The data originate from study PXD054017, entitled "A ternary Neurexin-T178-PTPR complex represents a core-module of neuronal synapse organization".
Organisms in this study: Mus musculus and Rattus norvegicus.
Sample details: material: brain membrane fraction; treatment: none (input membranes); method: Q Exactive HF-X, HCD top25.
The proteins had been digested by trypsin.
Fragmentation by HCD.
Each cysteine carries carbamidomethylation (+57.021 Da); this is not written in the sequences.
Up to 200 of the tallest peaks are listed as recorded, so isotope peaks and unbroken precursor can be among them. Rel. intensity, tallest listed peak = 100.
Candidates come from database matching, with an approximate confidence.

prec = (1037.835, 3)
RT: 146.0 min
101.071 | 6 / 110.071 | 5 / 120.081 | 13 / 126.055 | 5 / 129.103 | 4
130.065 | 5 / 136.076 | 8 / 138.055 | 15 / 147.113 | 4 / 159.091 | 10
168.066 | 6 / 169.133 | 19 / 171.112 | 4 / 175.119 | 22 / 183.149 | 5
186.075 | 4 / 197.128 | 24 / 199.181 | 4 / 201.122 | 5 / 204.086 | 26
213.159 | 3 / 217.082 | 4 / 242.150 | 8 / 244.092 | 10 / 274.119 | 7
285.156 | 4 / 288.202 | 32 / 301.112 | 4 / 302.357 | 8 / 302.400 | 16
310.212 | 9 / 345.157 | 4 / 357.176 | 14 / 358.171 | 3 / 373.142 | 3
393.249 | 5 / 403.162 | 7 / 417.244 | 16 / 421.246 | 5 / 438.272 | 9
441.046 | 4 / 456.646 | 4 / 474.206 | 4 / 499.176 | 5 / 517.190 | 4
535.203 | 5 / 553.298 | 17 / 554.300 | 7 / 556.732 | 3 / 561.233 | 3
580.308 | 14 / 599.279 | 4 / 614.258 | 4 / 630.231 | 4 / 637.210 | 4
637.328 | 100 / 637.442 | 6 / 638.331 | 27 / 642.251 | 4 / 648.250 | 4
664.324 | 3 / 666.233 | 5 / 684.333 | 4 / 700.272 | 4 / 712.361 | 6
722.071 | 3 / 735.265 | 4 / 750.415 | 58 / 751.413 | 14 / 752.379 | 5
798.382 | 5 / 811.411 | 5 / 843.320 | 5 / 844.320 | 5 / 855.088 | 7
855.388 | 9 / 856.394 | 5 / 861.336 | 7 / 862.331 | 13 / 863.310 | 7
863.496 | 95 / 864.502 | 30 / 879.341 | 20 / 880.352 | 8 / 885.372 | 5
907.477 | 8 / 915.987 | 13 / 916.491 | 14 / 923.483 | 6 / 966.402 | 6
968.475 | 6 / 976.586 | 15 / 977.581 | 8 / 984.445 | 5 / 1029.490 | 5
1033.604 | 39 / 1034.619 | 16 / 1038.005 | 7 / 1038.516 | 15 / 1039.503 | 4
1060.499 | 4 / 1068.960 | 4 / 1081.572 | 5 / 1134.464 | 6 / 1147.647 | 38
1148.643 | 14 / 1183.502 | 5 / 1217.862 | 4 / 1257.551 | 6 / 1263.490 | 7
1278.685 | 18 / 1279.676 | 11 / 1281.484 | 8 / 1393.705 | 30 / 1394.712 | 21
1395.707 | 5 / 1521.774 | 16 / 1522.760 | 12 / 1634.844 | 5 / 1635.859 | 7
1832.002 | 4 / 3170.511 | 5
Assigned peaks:
637.328,y5
863.496,y7
750.415,y6
1033.604,y9
1147.647,y10
288.202,y2
1393.705,y12
864.502,y7+i
638.331,y5+i
197.128,int. PV
175.119,y1
1394.712,y12+i
879.341,b9
169.133,int. PV-28
1278.685,y11
553.298,int. PVLQD
1034.619,y9+i
1521.774,y13
417.244,y3
976.586,y8
580.308,y4
1148.643,y10+i
916.491,y16(2+)+i
751.413,y6+i
357.176,int. LQD
915.987,y16(2+)
862.331,b9-17
1522.760,y13+i
1279.676,y11+i
159.091,immonium W
244.092,int. QD
310.212,int. PVL
438.272,int. PVLQ
136.076,immonium Y
242.150,int. LQ
880.352,b9+i
977.581,y8+i
907.477,y16-17(2+)
1281.484,b12
861.336,b9-18
403.162,int. SWE
274.119,int. SW
554.300,int. PVLQD+i
1635.859,y14+i
1263.490,b12-18
1134.464,b11-18
101.071,immonium Q
752.379,y13-18(2+)
1634.844,y14
535.203,b6
1395.707,y12+2i
666.233,b7
285.156,int. NGI
345.157,int. MNV
517.190,b6-18
217.082,int. SE
684.333,int. PVLQDM
474.206,int. EMNV
301.112,b4-18
171.112,int. GI
213.159,int. VL
Candidate peptides:
- GSSSSEMNVSWEPVLQDMNGILLGYEIR | 99%
PTMs: none
Formula: C134H211N35O46S2
Calculated monoisotopic mass: 3110.4689 Da
Backbone bonds with an ion: 18 of 27
Precursor neutral mass: 3110.483 Da
Order not fixed by the main ion series: G1-E6, N8-V9, S10-E12, P13-V14